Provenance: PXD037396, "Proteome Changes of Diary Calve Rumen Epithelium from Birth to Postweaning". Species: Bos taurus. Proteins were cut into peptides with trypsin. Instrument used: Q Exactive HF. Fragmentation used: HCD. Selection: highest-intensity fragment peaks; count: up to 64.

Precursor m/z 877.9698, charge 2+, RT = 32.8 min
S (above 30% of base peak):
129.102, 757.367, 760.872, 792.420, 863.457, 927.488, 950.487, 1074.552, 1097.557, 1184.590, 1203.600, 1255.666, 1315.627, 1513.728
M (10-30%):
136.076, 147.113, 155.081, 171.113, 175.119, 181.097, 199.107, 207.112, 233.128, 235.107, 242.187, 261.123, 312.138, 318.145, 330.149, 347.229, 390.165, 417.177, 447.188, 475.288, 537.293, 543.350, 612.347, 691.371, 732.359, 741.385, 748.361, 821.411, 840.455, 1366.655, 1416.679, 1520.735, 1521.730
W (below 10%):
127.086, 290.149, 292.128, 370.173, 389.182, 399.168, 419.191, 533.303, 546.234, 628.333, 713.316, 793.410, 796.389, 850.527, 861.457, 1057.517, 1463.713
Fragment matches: 175.119 = y(1)+, 533.303 = y(5)+, 691.371 = y(7)+, 792.420 = y(8)+, 863.457 = y(9)+, 950.487 = y(10)+, 1097.557 = y(11)+, 1184.590 = y(12)+, 1315.627 = y(13)+, 1416.679 = y(14)+, 1513.728 = y(15)+, 757.367 = y(15)++, 821.411 = y(16)++, 242.187 = b(2)+, 748.361 = y(15)-H2O++, 171.113 = PT-CO internal, 181.097 = PT-H2O internal, 199.107 = PT internal, 207.112 = SF-CO internal, 235.107 = SF internal, 312.138 = PTM-H2O internal, 330.149 = PTM internal, 417.177 = PTMS internal
Rank 1: LKPTMSFSATSASSLAR, probability 90%
PTMs: none
Formula: C75H127N21O25S
Calculated monoisotopic mass: 1753.9033 Da
Precursor error: +12.4 ppm
Share of listed intensity explained: 51%
Bonds covered: 12 of 16
Source protein: Protein-glutamine gamma-glutamyltransferase E (TGM3, A6QP57)
Taxon: Bos taurus
Observed mass: 1753.925 Da